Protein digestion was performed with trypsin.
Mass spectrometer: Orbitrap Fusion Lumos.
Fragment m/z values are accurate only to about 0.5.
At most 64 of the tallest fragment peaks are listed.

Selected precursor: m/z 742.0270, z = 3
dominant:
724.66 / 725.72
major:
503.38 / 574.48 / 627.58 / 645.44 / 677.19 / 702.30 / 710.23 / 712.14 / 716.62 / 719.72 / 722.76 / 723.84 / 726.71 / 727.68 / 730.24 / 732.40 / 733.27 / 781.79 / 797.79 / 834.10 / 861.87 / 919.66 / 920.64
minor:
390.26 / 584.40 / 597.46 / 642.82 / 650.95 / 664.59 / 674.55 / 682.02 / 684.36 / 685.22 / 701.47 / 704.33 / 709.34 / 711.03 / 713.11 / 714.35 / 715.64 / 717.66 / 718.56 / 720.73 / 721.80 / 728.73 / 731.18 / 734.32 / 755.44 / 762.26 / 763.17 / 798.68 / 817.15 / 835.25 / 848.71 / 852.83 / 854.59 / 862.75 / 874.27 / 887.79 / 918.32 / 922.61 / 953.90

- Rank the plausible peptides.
  1. EEQDEAAVVSHQNAAAAIASGR (confident)

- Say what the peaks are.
  * 390.26 = y4
* 503.38 = y5
* 574.48 = y6
* 645.44 = y7
* 716.62 = y8
* 627.58 = y13++
* 677.19 = y14++
* 762.26 = y16++
* 797.79 = y17++
* 919.66 = y19++
* 702.30 = b6
* 684.36 = b6-H2O

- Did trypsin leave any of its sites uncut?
  None were missed.

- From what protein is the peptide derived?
  acetyl-CoA C-acyltransferase (SELMODRAFT_236388, D8T872), residues 169 to 190.